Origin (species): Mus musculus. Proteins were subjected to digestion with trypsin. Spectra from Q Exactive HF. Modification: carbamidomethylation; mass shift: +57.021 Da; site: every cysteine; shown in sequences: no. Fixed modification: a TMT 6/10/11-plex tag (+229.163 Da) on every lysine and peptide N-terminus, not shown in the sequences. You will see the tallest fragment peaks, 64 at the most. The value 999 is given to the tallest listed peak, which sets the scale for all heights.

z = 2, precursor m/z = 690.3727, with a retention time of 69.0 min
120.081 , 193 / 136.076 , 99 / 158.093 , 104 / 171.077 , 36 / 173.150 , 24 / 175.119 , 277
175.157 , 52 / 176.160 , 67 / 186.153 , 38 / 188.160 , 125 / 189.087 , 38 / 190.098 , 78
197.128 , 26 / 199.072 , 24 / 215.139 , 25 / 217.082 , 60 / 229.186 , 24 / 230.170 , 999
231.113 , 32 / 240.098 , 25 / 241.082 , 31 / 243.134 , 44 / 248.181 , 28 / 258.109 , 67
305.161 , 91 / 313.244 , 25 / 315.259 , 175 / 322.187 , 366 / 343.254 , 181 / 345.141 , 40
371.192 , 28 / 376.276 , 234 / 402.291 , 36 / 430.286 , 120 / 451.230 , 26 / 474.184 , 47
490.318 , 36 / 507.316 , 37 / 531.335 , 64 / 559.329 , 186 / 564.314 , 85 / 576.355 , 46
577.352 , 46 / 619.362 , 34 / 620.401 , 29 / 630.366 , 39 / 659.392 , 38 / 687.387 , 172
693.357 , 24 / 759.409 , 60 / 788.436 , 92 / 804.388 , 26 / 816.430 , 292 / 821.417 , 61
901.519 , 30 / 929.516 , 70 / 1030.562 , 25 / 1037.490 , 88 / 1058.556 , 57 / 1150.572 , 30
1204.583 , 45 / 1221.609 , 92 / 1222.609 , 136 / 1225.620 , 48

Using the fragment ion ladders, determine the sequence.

Precursor at m/z 690.3727 and 2+, hence neutral mass 1378.731 Da.

The y ions, taken from the C-terminus, build up from water plus a proton (19.018):
y1 175.119: +156.101 = R
y2 322.187: +147.068 = F
y3 451.230: +129.043 = E
y4 564.314: +113.084 = L/I
y5 693.357: +129.043 = E
y6 821.417: +128.060 = Q
y8 1037.490: +216.073 = a gap that may be D + T, or E + S (this step gives no order)
MH+ - last y ion: 342.25 = L/I with the terminal +229.16

Take a proton (1.007) as the start and read the b series from the N-terminus:
b1 343.254: +342.247 = L/I with the terminal +229.16
b2 430.286: +87.032 = S
b3 559.329: +129.043 = E
b4 687.387: +128.058 = Q
b5 816.430: +129.043 = E
b6 929.516: +113.086 = L/I
b7 1058.556: +129.040 = E
Subtract the last b ion from the whole peptide (MH+, less water): 303.17 = a gap that may be F + R (this step gives no order)

With a calculated mass of 1378.730 Da, LSEQELEFR is the matched peptide. The ladders do not distinguish L from I.

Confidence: very high, 99%
Fragment assignments: 230.170: intact tag, 322.187: y_2, 816.430: b_5, 175.119: y_1, 120.081: Imm-F, 559.329: b_3, 343.254: b_1, 315.259: a_1, 687.387: b_4, 430.286: b_2, 158.093: y_1-NH3, 788.436: a_5, 305.161: y_2-NH3, 1037.490: y_8, 564.314: y_4, 929.516: b_6, 258.109: EQ internal, 531.335: a_3, 821.417: y_6, 217.082: SE internal, 1058.556: b_7, 474.184: SEQE internal, 243.134: EL internal, 345.141: SEQ internal, 189.087: SE-CO internal, 659.392: a_4, 402.291: a_2, 901.519: a_6, 371.192: QEL internal, 804.388: y_6-NH3, 451.230: y_3, 215.139: EL-CO internal, 1030.562: a_7, 240.098: EQ-H2O internal, 199.072: SE-H2O internal, 693.357: y_5